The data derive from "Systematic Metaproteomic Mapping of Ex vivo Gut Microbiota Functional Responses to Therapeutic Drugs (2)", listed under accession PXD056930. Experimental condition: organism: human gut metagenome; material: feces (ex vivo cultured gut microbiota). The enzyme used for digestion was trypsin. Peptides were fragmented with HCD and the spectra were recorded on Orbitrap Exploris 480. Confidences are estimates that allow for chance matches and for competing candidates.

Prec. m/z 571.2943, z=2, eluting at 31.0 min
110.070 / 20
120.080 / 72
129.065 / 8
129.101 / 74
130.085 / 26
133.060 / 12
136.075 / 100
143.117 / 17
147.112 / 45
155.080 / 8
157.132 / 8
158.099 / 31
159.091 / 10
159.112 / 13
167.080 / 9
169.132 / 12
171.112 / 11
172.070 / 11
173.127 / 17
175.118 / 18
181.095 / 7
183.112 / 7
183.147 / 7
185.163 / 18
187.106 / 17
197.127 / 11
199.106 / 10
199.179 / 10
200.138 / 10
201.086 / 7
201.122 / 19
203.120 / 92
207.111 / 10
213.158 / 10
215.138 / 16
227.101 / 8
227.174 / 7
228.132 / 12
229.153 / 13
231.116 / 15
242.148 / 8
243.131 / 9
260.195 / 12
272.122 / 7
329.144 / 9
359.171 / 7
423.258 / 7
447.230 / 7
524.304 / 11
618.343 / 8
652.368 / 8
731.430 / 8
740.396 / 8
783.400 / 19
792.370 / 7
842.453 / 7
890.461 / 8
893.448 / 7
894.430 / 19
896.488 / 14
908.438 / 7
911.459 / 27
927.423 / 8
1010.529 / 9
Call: MVQMQTYLK
Probability correct: 0.99
Close rivals: none
Theoretical neutral mass: 1140.5671 Da | Precursor mass error: +6.0 ppm | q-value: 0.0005 | Order not fixed by the main ion series: none
Assigned peaks:
y1	147.112
y2	260.195
y3	423.258
y4	524.304
y5	652.368
y6	783.400
y7	911.459
y8	1010.529
b2	231.116
b3	359.171
y1-18	129.101
y1-17	130.085
y7-18	893.448
y7-17	894.430
y7-18^2+	447.230
a2	203.120
Imm-Y	136.075